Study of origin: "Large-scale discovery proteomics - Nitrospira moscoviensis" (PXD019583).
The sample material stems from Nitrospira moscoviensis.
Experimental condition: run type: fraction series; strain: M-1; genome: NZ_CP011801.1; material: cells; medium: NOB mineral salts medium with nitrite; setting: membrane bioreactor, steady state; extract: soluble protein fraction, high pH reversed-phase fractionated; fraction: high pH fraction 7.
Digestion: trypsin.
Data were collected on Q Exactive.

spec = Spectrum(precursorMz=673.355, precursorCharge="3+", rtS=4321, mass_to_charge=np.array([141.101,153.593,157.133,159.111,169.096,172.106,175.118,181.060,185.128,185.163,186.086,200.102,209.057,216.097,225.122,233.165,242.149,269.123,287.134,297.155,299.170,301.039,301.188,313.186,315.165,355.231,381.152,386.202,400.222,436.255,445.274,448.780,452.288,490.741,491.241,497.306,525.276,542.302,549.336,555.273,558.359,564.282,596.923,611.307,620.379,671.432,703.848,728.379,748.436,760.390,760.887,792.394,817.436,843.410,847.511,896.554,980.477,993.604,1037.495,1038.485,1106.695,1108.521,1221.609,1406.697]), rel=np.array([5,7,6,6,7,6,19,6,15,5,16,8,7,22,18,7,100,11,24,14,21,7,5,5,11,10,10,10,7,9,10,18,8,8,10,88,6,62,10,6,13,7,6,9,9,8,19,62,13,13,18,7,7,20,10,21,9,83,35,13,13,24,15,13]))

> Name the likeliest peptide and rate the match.
VSQALLGQLAGHDWPGNVR (prob. 99%)

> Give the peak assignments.
mz,ion
159.111,a2
169.096,b2-18
175.118,y1
242.149,internal-LAG
269.123,internal-PGN
287.134,internal-SQA
297.155,b3-18
299.170,internal-LGQ
313.186,internal-QAL
315.165,b3
355.231,internal-ALLG
381.152,internal-AGHD
386.202,b4
490.741,y8^2
525.276,y5-17
542.302,y5
611.307,y11^2
703.848,y13^2
728.379,y6
760.390,y14^2
760.887,y14^2 M+1
843.410,y7
980.477,y8
1037.495,y9
1108.521,y10
1221.609,y11
1406.697,y13

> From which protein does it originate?
Transcriptional regulator, NifA subfamily, Fis Family (NITMOv2_4144, A0A0K2GHW8), residues 413 to 431.

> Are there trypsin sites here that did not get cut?
No, none.